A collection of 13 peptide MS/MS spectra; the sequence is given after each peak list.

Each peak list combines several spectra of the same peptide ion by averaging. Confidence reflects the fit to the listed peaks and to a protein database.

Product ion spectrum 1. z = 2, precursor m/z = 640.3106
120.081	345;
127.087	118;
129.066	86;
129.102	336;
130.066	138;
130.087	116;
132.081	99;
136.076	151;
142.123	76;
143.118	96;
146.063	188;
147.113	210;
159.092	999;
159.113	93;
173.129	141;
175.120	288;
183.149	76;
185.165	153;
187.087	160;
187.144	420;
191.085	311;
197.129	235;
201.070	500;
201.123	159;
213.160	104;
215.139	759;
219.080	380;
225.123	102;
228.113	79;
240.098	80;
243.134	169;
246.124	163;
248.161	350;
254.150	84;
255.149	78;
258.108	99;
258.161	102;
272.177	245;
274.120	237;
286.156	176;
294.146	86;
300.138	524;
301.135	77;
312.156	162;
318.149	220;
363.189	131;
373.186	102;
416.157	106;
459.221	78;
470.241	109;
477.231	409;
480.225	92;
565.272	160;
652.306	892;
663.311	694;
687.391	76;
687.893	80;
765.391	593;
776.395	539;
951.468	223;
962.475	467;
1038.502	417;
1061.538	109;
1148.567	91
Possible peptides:
1. MSVWLWNDTK, very strong, 99%
Modifications: none
Molecular formula: C59H86N14O16S
Monoisotopic mass: 1278.6067 Da
Intensity explained: 46%
Interpreted peaks:
129.10	y1-18
130.09	y1-17
147.11	y1
159.09	W immonium
191.09	a2
201.07	b2-18
219.08	b2
248.16	y2
258.16	int. VW-28
286.16	int. VW
300.14	b3-18
301.14	int. WN
318.15	b3
363.19	y3
373.19	int. SVW
416.16	int. WND
459.22	y4-18
477.23	y4
663.31	y5
776.40	y6
962.48	y7
1061.54	y8
1148.57	y9

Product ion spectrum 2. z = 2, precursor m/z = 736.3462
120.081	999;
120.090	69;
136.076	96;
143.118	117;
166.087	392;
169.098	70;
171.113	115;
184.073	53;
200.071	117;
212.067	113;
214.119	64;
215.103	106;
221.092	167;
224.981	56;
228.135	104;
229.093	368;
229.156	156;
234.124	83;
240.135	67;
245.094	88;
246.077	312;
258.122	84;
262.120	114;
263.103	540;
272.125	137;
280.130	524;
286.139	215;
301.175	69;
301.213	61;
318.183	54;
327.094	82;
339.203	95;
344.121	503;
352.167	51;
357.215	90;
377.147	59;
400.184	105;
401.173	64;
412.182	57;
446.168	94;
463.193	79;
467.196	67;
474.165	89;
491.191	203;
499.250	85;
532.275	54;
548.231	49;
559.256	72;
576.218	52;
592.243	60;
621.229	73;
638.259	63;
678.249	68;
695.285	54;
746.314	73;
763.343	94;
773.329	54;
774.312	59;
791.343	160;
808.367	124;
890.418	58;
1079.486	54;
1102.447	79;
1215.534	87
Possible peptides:
1. NNDFFGLVDGLNF, very strong, 99%
Modifications: none
Molecular formula: C68H94N16O21
Monoisotopic mass: 1470.6779 Da
Intensity explained: 66%
Interpreted peaks:
120.08	F immonium
143.12	int. GL-28
166.09	y1
171.11	int. GL
212.07	b2-17
215.10	int. VD
228.14	int. LN
229.09	b2
262.12	y2-18
263.10	y2-17
272.13	int. VDG
280.13	y2
286.14	int. DGL
318.18	int. FGL
327.09	b3-17
344.12	b3
352.17	int. FFG
377.15	int. NDF
400.18	int. DGLN
463.19	a4
467.20	int. DFFG
474.17	b4-17
491.19	b4
621.23	b5-17
638.26	b5
678.25	b6-17
695.29	b6
791.34	b7-17
808.37	b7
1079.49	b10

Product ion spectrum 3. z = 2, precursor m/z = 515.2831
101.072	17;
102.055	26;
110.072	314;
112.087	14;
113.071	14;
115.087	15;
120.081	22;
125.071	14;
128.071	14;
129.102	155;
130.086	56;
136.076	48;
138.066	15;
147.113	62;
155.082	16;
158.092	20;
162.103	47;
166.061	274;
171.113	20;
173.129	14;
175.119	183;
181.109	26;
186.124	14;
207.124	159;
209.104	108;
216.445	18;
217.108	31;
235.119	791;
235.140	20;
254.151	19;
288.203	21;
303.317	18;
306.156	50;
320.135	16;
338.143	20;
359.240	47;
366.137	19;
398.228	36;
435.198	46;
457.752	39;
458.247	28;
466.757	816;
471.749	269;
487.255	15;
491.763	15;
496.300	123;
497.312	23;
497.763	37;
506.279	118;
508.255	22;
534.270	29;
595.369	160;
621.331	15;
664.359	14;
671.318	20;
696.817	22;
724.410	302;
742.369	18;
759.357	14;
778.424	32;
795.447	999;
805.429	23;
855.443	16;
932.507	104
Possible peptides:
1. PHAEVHALR, very strong, 99%
Modifications: none
Molecular formula: C45H72N16O12
Monoisotopic mass: 1028.5516 Da
Intensity explained: 77%
Interpreted peaks:
102.06	E immonium
110.07	H immonium
112.09	R-17 immonium
158.09	y1-17
175.12	y1
181.11	int. HA-28
207.12	a2
209.10	int. HA
217.11	b2-18
235.12	b2
288.20	y2
306.16	b3
320.14	int. HAE-18
338.14	int. HAE
359.24	y3
398.23	y7(2+)
435.20	b4
457.75	y8-18(2+)
458.25	y8-17(2+)
466.76	y8(2+)
496.30	y4
497.31	y4 13C
506.28	prec-18(2+)
534.27	b5
595.37	y5
724.41	y6
742.37	b7
778.42	y7-17
795.45	y7
855.44	b8
932.51	y8

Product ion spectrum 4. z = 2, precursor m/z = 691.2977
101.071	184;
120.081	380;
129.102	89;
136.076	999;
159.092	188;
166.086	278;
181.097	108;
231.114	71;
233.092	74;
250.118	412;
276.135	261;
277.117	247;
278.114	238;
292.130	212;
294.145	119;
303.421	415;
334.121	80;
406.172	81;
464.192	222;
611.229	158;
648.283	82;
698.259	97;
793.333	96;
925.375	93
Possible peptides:
1. NYWM[Oxidation]SLNYQF, very strong, 99%
Modifications: oxidation on M4
Molecular formula: C65H84N14O18S
Monoisotopic mass: 1380.5809 Da
Intensity explained: 84%
Interpreted peaks:
101.07	Q immonium
120.08	F immonium
136.08	Y immonium
159.09	W immonium
166.09	y1
250.12	a2
276.14	y2-18
277.12	y2-17
278.11	b2
292.13	int. YQ
294.15	y2
334.12	int. WM[Oxidation]
406.17	int. NYQ
464.19	b3
611.23	b4
698.26	b5
793.33	b6-18
925.38	b7

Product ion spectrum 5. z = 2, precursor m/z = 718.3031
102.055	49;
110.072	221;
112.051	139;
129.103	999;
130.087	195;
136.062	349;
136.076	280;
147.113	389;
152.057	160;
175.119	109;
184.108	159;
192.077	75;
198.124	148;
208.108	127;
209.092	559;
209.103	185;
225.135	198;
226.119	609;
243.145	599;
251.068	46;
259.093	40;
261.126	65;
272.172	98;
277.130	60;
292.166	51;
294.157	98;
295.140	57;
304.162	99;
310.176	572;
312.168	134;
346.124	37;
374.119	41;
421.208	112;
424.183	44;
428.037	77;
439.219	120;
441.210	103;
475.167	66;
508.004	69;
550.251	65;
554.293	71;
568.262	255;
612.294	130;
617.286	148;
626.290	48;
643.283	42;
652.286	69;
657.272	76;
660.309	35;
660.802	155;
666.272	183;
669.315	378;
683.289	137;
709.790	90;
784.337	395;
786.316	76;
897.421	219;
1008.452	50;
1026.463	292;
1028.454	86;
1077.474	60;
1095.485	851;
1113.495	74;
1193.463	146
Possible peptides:
1. NKS[Phospho]EITDEEYK, very strong, 99%
Modifications: phosphorylation on S3
Molecular formula: C57H91N14O27P
Monoisotopic mass: 1434.5916 Da
Intensity explained: 67%
Interpreted peaks:
102.06	E immonium
129.10	y1-18
130.09	y1-17
136.08	Y immonium
147.11	y1
225.14	b2-18
226.12	b2-17
243.15	b2
259.09	int. EE
292.17	y2-18
310.18	y2
312.17	b3-98
346.12	int. TDE
374.12	int. DEE
421.21	y3-18
439.22	y3
441.21	b4-98
475.17	int. TDEE
550.25	y4-18
554.29	b5-98
568.26	y4
612.29	y10-98(2+)
669.32	prec-98(2+)
683.29	y5
709.79	prec-17(2+)
784.34	y6
897.42	y7
1008.45	y8-18
1026.46	y8
1028.45	b9-98
1095.49	y9-98
1193.46	y9

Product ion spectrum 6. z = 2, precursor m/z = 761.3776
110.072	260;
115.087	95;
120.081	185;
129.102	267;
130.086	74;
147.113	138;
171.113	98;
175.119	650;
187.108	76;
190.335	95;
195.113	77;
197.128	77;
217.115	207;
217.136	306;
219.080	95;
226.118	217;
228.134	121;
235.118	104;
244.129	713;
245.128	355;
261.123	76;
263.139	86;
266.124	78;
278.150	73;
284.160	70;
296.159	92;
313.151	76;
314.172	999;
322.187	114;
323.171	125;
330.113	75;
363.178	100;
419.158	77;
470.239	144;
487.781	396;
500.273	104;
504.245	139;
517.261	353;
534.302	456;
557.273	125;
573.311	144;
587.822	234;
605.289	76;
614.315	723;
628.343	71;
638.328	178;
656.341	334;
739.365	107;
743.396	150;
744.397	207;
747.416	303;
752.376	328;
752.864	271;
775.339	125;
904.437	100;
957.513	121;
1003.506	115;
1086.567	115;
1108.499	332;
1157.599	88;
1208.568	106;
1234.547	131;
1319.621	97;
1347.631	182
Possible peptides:
1. MSEAEARPTNFIR, very strong, 99%
Modifications: none
Molecular formula: C64H104N20O21S
Monoisotopic mass: 1520.7406 Da
Intensity explained: 29%
Interpreted peaks:
120.08	F immonium
175.12	y1
219.08	b2
313.15	int. PTN
330.11	b3-18
419.16	b4
487.78	y8(2+)
573.31	int. PTNFI
587.82	y10(2+)
747.42	y6
752.38	prec-18(2+)
752.86	prec-17(2+)
775.34	b7
957.51	y8-17
1086.57	y9-17
1157.60	y10-17
1234.55	b11
1347.63	b12

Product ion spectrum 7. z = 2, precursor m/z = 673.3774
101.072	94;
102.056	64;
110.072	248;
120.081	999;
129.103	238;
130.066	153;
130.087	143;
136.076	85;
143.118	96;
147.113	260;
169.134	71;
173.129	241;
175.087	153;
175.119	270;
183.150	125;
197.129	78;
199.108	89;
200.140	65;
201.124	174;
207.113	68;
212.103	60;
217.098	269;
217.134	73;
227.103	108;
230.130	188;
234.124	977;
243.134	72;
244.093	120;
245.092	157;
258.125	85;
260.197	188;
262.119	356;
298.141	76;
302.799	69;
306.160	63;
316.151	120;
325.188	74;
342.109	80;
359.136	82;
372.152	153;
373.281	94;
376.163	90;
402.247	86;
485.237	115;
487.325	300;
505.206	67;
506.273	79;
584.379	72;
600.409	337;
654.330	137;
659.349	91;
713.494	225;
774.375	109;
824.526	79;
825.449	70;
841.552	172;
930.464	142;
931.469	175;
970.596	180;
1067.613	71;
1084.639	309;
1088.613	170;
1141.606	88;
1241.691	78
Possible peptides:
1. NFNEQIINLIK, very strong, 99%
Modifications: none
Molecular formula: C61H100N16O18
Monoisotopic mass: 1344.7402 Da
Intensity explained: 56%
Interpreted peaks:
101.07	Q immonium
102.06	E immonium
120.08	F immonium
129.10	y1-18
130.09	y1-17
147.11	y1
234.12	a2
244.09	int. NE
245.09	b2-17
260.20	y2
262.12	b2
359.14	b3-17
372.15	int. NEQ
373.28	y3
376.16	b3
485.24	int. NEQI
487.33	y4
505.21	b4
600.41	y5
713.49	y6
824.53	y7-17
841.55	y7
970.60	y8
1067.61	y9-17
1084.64	y9

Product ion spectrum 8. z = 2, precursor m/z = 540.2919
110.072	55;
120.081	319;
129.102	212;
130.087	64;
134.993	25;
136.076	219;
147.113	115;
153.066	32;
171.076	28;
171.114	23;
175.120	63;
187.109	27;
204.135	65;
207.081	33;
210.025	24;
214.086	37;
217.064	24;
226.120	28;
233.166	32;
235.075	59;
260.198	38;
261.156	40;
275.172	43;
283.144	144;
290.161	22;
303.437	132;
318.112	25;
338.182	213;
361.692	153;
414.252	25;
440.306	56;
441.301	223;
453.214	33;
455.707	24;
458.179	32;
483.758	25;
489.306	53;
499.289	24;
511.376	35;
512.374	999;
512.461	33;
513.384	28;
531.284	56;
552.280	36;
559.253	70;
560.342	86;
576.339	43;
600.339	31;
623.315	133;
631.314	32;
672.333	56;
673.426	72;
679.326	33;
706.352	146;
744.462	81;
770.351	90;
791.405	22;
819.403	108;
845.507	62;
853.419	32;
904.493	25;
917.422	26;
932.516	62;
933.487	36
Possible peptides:
1. M[Oxidation]STALATLAGK, very strong, 99%
Modifications: oxidation on M1
Molecular formula: C45H82N12O16S
Monoisotopic mass: 1078.5692 Da
Intensity explained: 22%
Interpreted peaks:
129.10	y1-18
130.09	y1-17
147.11	y1
171.08	b2-64
187.11	y2-17
204.14	y2
207.08	a2
217.06	b2-18
235.08	b2
275.17	y3
318.11	b3-18
414.25	y9-18(2+)
489.31	y5
531.28	prec-18(2+)
560.34	y6
673.43	y7
744.46	y8
845.51	y9
933.49	b10

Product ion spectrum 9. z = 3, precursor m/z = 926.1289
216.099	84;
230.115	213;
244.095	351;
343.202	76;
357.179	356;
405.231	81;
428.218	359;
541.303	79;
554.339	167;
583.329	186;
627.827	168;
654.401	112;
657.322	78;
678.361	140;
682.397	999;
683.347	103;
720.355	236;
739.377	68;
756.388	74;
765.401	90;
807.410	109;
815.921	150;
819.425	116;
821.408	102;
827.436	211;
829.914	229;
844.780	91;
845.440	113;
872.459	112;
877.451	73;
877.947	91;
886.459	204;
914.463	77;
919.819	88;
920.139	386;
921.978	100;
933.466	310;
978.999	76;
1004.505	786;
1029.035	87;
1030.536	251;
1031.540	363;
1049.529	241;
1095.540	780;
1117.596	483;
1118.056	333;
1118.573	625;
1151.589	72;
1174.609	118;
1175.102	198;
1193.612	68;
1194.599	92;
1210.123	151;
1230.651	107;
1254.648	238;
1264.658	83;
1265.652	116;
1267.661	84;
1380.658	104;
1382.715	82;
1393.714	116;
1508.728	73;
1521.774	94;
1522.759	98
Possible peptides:
1. NELALHSKEELEQ[Deamidated]HLANVWEVMR, strong, 85%
2. NELALHSKEELEQHLAN[Deamidated]VWEVMR, very weak, 10%
Localization is not certain.
Modifications: deamidation on Q13
Molecular formula: C121H190N34O39S
Monoisotopic mass: 2775.3650 Da
Intensity explained: 49%
Interpreted peaks (first sequence):
216.10	a2
244.10	b2
357.18	b3
405.23	y3
428.22	b4
541.30	b5
627.83	y10(2+)
678.36	b6
683.35	y11-18(2+)
720.36	y5
765.40	b7
807.41	y20(3+)
819.43	y6
821.41	b14-18(2+)
877.95	y14(2+)
920.14	prec-18(3+)
933.47	y7
1004.51	y8
1029.04	b18(2+)
1117.60	y9
1118.57	y18(2+)
1151.59	b10
1175.10	y19(2+)
1254.65	y10
1264.66	b11
1265.65	b11 13C
1393.71	b12
1522.76	b13

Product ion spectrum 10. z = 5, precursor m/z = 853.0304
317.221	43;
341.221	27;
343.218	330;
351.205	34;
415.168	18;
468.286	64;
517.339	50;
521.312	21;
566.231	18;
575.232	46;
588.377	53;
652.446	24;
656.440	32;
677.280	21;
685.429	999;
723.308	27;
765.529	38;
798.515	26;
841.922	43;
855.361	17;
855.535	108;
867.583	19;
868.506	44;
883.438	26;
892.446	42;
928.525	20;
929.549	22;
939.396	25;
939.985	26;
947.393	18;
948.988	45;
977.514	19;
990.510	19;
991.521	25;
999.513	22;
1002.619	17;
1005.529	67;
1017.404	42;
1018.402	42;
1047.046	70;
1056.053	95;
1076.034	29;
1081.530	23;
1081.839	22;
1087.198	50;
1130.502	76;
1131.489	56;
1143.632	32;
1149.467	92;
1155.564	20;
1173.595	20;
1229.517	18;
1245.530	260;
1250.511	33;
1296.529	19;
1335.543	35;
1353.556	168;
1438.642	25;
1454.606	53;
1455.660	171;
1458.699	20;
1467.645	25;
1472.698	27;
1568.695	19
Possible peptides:
1. NIDNEHMYLDPIKVTLLTPGMEKDGTMSDFGIPASIVAK, strong, 90%
Modifications: none
Molecular formula: C188H302N46O60S3
Monoisotopic mass: 4260.1157 Da
Intensity explained: 70%
Interpreted peaks:
317.22	y3
343.22	y7(2+)
415.17	int. PGME
468.29	int. PASIV
517.34	y5
588.38	y6
652.45	int. PIKVTL
685.43	y7
723.31	b6
798.52	y8
841.92	b14(2+)
855.54	y9
883.44	b15-18(2+)
892.45	b15(2+)
939.99	b16-18(2+)
948.99	b16(2+)
1005.53	b17(2+)
1047.05	b18-18(2+)
1056.05	b18(2+)
1076.03	y21(2+)
1087.20	b29(3+)
1130.50	b9
1131.49	b9 13C
1245.53	b10
1438.64	b12-17
1455.66	b12

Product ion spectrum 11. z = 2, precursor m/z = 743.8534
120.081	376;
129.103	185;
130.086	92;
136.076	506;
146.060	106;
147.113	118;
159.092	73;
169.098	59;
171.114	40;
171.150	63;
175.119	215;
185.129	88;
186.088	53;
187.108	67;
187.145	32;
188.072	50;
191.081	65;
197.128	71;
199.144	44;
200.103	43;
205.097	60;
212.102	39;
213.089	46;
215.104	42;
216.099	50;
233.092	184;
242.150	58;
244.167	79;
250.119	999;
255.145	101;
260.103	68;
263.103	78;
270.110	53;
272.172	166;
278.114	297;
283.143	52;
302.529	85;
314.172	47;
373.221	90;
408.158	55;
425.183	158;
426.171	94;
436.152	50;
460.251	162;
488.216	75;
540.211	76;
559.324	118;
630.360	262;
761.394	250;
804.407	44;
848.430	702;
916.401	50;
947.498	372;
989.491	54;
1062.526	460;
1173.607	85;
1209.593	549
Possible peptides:
1. NYFDVSMAVSTPR, very strong, 99%
Modifications: none
Molecular formula: C65H99N17O21S
Monoisotopic mass: 1485.6922 Da
Intensity explained: 74%
Interpreted peaks:
120.08	F immonium
136.08	Y immonium
169.10	int. VS-18
171.11	int. AV
175.12	y1
187.11	int. VS
215.10	int. DV
250.12	a2
255.15	y2-17
260.10	b2-18
263.10	int. FD
272.17	y2
278.11	b2
373.22	y3
408.16	b3-17
425.18	b3
426.17	int. YFD
460.25	y4
540.21	b4
559.32	y5
630.36	y6
761.39	y7
848.43	y8
947.50	y9
1062.53	y10
1209.59	y11

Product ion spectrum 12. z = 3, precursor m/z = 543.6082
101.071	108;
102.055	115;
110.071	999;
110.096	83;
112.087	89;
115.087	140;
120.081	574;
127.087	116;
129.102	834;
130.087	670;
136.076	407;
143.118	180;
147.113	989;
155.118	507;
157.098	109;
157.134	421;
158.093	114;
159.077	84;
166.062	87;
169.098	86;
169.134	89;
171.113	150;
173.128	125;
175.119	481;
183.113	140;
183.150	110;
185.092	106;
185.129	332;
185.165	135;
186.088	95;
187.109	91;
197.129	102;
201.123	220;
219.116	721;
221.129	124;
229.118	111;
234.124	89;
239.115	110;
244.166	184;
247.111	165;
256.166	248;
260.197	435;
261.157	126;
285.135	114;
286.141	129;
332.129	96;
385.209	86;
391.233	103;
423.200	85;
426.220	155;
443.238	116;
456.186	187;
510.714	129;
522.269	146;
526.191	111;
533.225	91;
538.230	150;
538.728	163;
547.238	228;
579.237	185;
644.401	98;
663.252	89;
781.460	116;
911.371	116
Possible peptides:
1. M[Oxidation]VTFHTN[Deamidated]HGDIVIK, strong, 90%
Modifications: oxidation on M1 and deamidation on N7
Molecular formula: C72H113N19O22S
Monoisotopic mass: 1627.8028 Da
Intensity explained: 47%
Interpreted peaks:
110.07	H immonium
120.08	F immonium
129.10	y1-18
130.09	y1-17
147.11	y1
183.11	b2-64
219.12	a2
247.11	b2
260.20	y2
286.14	int. GDI
385.21	int. GDIV
391.23	y7(2+)
423.20	int. HGDI
522.27	prec-64(3+)
579.24	b10(2+)
644.40	y6
781.46	y7

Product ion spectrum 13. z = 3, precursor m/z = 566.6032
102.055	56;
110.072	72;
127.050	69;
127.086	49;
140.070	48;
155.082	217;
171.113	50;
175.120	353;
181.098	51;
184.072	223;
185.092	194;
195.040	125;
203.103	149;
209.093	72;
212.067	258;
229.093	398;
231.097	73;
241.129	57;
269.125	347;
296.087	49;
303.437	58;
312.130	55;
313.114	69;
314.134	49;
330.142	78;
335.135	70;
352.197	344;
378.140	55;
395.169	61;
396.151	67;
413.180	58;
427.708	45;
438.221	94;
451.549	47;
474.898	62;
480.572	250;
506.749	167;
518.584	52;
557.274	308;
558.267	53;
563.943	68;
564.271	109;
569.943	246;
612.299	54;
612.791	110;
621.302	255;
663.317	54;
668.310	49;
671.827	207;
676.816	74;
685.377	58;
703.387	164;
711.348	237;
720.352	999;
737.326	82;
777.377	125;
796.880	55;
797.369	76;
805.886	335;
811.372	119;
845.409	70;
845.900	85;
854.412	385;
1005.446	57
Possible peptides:
1. PGNSTQTHGDSGLRDR, very strong, 99%
Modifications: none
Molecular formula: C66H108N26O27
Monoisotopic mass: 1696.7877 Da
Intensity explained: 32%
Interpreted peaks:
110.07	H immonium
127.09	a2
155.08	b2
175.12	y1
241.13	a3
269.13	b3
352.20	y6(2+)
438.22	y8(2+)
506.75	y9(2+)
557.27	y10(2+)
612.30	y11-18(2+)
612.79	y11-17(2+)
621.30	y11(2+)
663.32	y12-17(2+)
671.83	y12(2+)
685.38	y6-18
703.39	y6

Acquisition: Sample: Escherichia coli. MS/MS fragmentation: HCD.